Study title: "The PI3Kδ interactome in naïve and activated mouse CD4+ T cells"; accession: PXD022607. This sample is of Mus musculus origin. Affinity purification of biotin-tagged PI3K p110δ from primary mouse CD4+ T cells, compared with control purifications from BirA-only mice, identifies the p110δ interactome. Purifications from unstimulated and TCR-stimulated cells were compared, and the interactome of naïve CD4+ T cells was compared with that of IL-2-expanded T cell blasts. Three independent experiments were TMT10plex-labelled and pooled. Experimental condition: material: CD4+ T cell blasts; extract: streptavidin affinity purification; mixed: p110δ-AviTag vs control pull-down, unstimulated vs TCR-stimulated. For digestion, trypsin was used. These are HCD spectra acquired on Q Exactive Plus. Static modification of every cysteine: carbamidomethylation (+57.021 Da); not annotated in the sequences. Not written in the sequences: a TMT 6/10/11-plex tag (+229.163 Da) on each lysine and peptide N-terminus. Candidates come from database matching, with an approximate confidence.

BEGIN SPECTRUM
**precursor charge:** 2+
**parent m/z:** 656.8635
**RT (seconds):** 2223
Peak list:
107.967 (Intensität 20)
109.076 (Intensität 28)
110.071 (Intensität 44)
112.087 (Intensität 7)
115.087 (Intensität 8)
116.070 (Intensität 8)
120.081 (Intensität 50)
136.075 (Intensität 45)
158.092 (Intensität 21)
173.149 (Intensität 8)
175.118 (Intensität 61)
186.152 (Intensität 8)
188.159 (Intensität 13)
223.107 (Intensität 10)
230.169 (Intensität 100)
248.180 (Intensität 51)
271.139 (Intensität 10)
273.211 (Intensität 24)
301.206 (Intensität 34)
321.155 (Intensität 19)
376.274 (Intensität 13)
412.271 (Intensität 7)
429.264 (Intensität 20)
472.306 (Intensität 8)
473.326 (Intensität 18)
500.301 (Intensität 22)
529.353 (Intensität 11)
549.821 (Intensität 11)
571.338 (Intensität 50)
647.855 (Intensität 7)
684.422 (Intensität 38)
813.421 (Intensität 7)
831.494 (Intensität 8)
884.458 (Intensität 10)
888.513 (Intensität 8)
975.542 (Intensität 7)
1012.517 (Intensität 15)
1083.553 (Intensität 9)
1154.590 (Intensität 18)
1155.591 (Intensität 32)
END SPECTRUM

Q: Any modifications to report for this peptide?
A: Modifications to report: none.

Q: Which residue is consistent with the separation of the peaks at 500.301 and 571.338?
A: That is a gap of 71.037, so it matches alanine (A) (residue mass 71.037).

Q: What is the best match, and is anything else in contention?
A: AQAALFGSYR
Confidence: very strong, 99%

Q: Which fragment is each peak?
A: 112.087 (immonium R-NH3) | 120.081 (immonium F) | 136.075 (immonium Y) | 158.092 (y1-NH3) | 175.118 (y1) | 230.169 (cleaved tag) | 271.139 (internal QAA) | 273.211 (a1) | 301.206 (b1) | 321.155 (y2-NH3) | 429.264 (b2) | 472.306 (a3) | 500.301 (b3) | 571.338 (b4) | 647.855 (precursor-H2O^2+) | 684.422 (b5) | 813.421 (y7) | 831.494 (b6) | 884.458 (y8) | 888.513 (b7) | 975.542 (b8) | 1012.517 (y9)

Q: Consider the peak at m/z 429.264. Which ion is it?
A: mz=429.264; ion=b2; description=the first 2 residues (AQ), charge 1+

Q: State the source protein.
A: DENN domain-containing protein 1B (Dennd1b, Q3U1T9), residues 313 to 322.